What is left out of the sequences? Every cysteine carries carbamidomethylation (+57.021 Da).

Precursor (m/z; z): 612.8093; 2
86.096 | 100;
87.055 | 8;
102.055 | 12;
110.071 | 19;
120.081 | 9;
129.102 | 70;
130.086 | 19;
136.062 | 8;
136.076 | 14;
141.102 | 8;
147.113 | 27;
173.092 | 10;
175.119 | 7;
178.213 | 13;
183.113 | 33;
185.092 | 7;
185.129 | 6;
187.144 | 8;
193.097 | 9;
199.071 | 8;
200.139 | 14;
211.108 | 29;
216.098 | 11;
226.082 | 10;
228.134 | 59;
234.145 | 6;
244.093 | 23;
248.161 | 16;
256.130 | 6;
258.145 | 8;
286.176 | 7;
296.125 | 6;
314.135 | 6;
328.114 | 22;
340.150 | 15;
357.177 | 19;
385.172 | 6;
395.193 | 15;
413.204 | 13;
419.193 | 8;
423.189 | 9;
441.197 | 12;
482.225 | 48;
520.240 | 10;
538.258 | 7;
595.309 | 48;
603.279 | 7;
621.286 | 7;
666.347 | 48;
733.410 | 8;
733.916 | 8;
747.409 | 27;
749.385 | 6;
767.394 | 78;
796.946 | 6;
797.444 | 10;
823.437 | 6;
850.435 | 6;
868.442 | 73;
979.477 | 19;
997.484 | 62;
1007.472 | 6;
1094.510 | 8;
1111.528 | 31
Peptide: none found
Precursor neutral mass: 1223.604 Da

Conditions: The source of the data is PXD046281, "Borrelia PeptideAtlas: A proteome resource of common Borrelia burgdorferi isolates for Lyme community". Sample organism: Borreliella burgdorferi. The sample: run type: fraction series; strain: B31-5A4; extract: total proteome, high pH reversed-phase fractionation; fraction: fraction 3.